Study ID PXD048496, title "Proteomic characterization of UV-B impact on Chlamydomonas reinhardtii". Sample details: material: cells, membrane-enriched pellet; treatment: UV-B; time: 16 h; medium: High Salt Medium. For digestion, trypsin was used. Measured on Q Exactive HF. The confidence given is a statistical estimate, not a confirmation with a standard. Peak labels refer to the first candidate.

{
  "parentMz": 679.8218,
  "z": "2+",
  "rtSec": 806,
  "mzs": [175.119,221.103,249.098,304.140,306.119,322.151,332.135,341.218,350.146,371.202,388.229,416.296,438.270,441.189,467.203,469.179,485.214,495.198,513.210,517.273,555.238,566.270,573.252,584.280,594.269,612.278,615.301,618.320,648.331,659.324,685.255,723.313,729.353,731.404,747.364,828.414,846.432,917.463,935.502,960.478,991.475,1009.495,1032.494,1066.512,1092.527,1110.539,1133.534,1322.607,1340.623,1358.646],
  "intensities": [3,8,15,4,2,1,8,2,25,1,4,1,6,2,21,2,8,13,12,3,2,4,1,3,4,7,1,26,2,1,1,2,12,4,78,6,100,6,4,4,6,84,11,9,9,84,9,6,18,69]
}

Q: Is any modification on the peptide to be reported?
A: Reportable modification: yes; cyclisation to pyroglutamate on the N-terminus.

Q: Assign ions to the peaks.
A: y1 175.12, a2 221.10, b2 249.10, a3 322.15, b3-H2O 332.14, b3 350.15, y3-NH3 371.20, y3 388.23, a4 485.21, b4-H2O 495.20, b4 513.21, y4 517.27, a5 584.28, b5-H2O 594.27, b5 612.28, y10-H2O^2 615.30, y5 618.32, b6-H2O 723.31, y6-H2O 729.35, y6 747.36, y7-H2O 828.41, y7 846.43, y8-H2O 991.48, y8 1009.50, y9-H2O 1092.53, y9 1110.54

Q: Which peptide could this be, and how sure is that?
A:
- (pyro)-QHTYVETENVR, 0.99

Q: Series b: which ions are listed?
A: b2, b3, b4 and b5.

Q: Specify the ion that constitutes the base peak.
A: m/z 846.432 is due to y7, that is, the last 7 residues (VETENVR), charge 1+.

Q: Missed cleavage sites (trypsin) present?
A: None present.

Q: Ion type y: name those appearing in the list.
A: y1, y3, y4, y5, y6, y7, y8 and y9.